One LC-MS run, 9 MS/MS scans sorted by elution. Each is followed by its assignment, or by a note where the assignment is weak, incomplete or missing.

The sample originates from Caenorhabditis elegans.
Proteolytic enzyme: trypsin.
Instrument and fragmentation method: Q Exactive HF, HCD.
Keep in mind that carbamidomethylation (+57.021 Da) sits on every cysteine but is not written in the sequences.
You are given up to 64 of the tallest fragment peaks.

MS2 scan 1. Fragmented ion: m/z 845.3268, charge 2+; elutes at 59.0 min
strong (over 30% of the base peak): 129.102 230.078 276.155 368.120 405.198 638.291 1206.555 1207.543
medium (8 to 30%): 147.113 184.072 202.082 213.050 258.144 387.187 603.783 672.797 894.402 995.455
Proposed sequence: NDSS(+79.97)PNTDTSSVEEK, 0.90 or NDS(+79.97)SPNTDTSSVEEK, 0.10
Same sequence; the site is what is uncertain.
Molecular formula: C62H101N18O35P; Share of listed intensity explained: 78%
Fragment assignments, taking the likeliest candidate:
147.113,y1 +K
276.155,y2 +E
405.198,y3 +E
894.402,y8
995.455,y9 +T
1206.555,y11 +PN
603.783,y11²⁺
230.078,b2 +ND
129.102,y1-H2O
258.144,y2-H2O
387.187,y3-H2O
638.291,y12-H3PO4²⁺
213.050,b2-NH3
202.082,a2

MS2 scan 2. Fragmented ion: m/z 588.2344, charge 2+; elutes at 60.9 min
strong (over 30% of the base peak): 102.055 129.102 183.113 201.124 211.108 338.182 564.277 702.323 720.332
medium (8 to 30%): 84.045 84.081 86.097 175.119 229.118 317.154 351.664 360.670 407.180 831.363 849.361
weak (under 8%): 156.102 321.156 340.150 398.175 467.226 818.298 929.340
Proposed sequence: EVESS(+79.97)PEYR, 0.95
Molecular formula: C46H71N12O22P; Share of listed intensity explained: 60%
Fragment assignments:
175.119,y1 +R
338.182,y2 +Y
467.226,y3 +E
564.277,y4 +P
229.118,b2 +EV
321.156,y2-NH3
317.154,y5-H3PO4²⁺
720.332,y6-H3PO4
360.670,y6-H3PO4²⁺
929.340,y7-H2O
211.108,b2-H2O
340.150,b3-H2O
102.055,a1
201.124,a2
84.045,imm E-H2O

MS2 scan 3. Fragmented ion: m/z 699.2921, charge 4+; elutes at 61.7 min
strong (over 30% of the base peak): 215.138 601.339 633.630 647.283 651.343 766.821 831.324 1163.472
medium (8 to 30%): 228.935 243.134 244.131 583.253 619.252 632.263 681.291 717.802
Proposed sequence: LEDKDDDQHS(+79.97)AVVVGENSEHSM(+15.99)EK, 0.85
Molecular formula: C109H173N32O50PS; Share of listed intensity explained: 48%
Fragment assignments:
647.283,y5
1163.472,y10
681.291,y12²⁺ +VV
243.134,b2 +LE
831.324,b7
766.821,b13²⁺
215.138,a2
244.131,internal DK

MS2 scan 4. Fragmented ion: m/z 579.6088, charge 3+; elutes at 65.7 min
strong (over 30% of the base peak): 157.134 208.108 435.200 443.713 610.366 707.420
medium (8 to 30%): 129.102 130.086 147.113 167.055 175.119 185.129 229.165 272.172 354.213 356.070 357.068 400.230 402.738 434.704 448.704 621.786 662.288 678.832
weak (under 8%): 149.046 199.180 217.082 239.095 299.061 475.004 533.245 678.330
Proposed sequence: QAAHAAESS(+79.97)PPPIPQR, 0.60 or QAAHAAES(+79.97)SPPPIPQR, 0.30
Same sequence; the site is what is uncertain.
Fragment assignments, taking the likeliest candidate:
175.119,y1 +R
400.230,y3 +PQ
610.366,y5 +PI
707.420,y6 +P
354.213,y6²⁺
402.738,y7²⁺ +P
533.245,b6-NH3
662.288,b7-NH3

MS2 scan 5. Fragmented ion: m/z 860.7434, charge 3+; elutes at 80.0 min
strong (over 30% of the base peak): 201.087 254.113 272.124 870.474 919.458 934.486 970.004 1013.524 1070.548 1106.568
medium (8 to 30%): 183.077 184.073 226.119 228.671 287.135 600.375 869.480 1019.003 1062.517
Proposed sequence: EAAANSAQANSEVEKIAES(+79.97)PVKEK, 0.90
Molecular formula: C104H175N30O44P; Share of listed intensity explained: 84%
Fragment assignments:
600.375,y5
919.458,y16²⁺
1019.003,y18²⁺ +AQ
1062.517,y19²⁺ +S
201.087,b2 +EA
272.124,b3 +A
869.480,y8-H3PO4
870.474,y16-H3PO4²⁺
934.486,y17-H3PO4²⁺
970.004,y18-H3PO4²⁺
1013.524,y19-H3PO4²⁺
1070.548,y20-H3PO4²⁺
183.077,b2-H2O
254.113,b3-H2O
287.135,internal SAQ

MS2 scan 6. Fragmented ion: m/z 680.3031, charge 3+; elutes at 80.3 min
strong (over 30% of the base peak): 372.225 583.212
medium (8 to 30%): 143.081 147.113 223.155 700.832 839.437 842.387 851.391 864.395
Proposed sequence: AAVS(+79.97)TEDMAMIDSHKPQK, 0.60 or AAVST(+79.97)EDMAMIDSHKPQK, 0.30
Same sequence; the site is what is uncertain.
Fragment assignments, taking the likeliest candidate:
147.113,y1 +K
372.225,y3 +PQ
839.437,y7
700.832,y12²⁺
143.081,b2 +AA

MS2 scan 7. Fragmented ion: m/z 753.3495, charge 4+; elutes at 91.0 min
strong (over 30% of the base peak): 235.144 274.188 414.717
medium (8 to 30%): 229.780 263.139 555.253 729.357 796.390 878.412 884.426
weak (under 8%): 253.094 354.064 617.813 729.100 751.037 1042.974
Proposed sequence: YVYTHDVYVDSTTGRPFT(+79.97)PGREDVR, 0.30 or YVYTHDVYVDS(+79.97)TTGRPFTPGREDVR, 0.10 or YVYTHDVY(+79.97)VDSTTGRPFTPGREDVR, 0.05
Same sequence; the site is what is uncertain.
Fragment assignments, taking the likeliest candidate:
274.188,y2 +VR
414.717,y7²⁺
263.139,b2 +YV
878.412,b7
1042.974,b18-H3PO4²⁺
235.144,a2
253.094,internal HD
555.253,internal PGRED

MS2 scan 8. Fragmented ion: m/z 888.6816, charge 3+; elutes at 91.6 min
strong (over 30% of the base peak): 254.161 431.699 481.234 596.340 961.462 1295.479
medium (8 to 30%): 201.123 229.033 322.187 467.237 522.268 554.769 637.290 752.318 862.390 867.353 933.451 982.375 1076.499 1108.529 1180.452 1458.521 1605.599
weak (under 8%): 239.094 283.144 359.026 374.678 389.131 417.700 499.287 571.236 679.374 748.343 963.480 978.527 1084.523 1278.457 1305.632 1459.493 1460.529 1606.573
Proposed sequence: RPHNQDNVFYDS(+79.97)EDDDDAEFR, 0.99
Molecular formula: C108H151N32O46P; Share of listed intensity explained: 59%
Fragment assignments:
322.187,y2 +FR
522.268,y4 +AE
637.290,y5 +D
752.318,y6 +D
867.353,y7 +D
982.375,y8 +D
254.161,b2 +RP
748.343,b6
374.678,b6²⁺
862.390,b7 +N
431.699,b7²⁺
961.462,b8 +V
481.234,b8²⁺
1108.529,b9 +F
554.769,b9²⁺
1458.521,y12-H3PO4
1605.599,y13-H3PO4

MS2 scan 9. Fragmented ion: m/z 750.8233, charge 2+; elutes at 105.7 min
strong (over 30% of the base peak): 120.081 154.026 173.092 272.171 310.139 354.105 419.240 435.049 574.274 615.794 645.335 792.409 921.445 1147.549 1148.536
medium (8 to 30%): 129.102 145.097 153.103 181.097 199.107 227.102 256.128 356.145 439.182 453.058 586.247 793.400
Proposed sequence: TAT(+79.97)PEEFPEFPR, 0.99
Molecular formula: C65H94N15O24P; Share of listed intensity explained: 72%
Fragment assignments:
272.171,y2 +PR
419.240,y3 +F
645.335,y5 +PE
792.409,y6 +F
921.445,y7 +E
1147.549,y9 +PE
574.274,y9²⁺
173.092,b2 +TA
354.105,b3 +T(+79.97)
615.794,y10-H3PO4²⁺
256.128,b3-H3PO4
145.097,a2
199.107,internal PE-CO
227.102,internal PE
356.145,internal PEE
120.081,imm F